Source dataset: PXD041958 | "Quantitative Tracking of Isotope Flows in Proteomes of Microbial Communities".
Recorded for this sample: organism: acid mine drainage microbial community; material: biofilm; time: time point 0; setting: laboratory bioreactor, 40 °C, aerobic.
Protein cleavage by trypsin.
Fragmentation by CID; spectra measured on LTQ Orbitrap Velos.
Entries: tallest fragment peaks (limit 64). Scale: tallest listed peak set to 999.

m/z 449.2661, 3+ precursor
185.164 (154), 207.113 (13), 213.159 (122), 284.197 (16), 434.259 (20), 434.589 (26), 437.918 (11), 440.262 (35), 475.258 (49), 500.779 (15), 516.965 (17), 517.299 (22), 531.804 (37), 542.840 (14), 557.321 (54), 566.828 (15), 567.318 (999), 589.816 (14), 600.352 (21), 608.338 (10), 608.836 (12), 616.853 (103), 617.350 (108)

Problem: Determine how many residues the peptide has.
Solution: Number of residues: 12.

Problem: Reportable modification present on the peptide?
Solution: No, there is none to report.

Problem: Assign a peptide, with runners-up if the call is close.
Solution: IVAIGIFDNQKK (prob. 99%)

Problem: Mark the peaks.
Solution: 185.164 is a2, 213.159 is b2, 284.197 is b3, 475.258 is y8^2, 531.804 is y9^2, 567.318 is y10^2, 608.338 is y11-NH3^2, 608.836 is y11-NH3^2 iso1, 616.853 is y11^2, 617.350 is y11^2 iso1